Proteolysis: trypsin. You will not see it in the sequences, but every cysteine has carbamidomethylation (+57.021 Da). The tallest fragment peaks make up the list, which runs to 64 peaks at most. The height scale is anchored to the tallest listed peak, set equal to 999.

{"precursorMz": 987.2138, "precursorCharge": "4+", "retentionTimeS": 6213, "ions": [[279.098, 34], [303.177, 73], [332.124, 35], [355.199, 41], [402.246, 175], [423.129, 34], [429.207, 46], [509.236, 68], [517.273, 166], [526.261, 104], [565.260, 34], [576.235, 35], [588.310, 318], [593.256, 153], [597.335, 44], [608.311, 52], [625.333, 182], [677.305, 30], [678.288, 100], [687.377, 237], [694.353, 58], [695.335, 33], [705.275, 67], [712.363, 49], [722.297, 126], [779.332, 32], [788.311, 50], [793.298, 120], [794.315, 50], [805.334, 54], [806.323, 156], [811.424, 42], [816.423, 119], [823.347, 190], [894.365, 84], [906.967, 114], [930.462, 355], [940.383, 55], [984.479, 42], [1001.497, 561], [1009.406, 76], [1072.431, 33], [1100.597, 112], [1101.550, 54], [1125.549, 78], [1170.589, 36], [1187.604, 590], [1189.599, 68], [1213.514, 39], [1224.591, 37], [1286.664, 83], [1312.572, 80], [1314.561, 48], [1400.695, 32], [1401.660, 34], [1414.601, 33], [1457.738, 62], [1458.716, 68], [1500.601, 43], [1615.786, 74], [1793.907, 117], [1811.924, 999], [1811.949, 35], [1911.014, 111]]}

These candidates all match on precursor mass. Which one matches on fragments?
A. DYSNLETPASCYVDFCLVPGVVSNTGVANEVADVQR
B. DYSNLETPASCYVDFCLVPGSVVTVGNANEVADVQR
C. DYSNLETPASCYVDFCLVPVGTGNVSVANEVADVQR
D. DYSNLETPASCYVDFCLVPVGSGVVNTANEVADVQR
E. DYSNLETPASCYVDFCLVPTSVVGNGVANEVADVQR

Answer: C

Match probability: 99%
Assignments: y18 = 1811.924 | y11 = 1187.604 | y9 = 1001.497 | y8 = 930.462 | y5 = 588.310 | y6 = 687.377 | b7 = 823.347 | y3 = 402.246 | y4 = 517.273 | b7-NH3 = 806.323 | b5 = 593.256 | b6 = 722.297 | y7 = 816.423 | y18-H2O = 1793.907 | y19 = 1911.014 | internal PVGTGN = 526.261 | internal PASCYV = 678.288 | y12 = 1286.664 | y16 = 1615.786 | y2 = 303.177 | b6-NH3 = 705.275 | y14 = 1457.738 | b7-H2O = 805.334 | y9-NH3 = 984.479 | internal PVGT = 355.199 | y11-NH3 = 1170.589 | b5-NH3 = 576.235 | a5 = 565.260 | b2 = 279.098 | y13 = 1400.695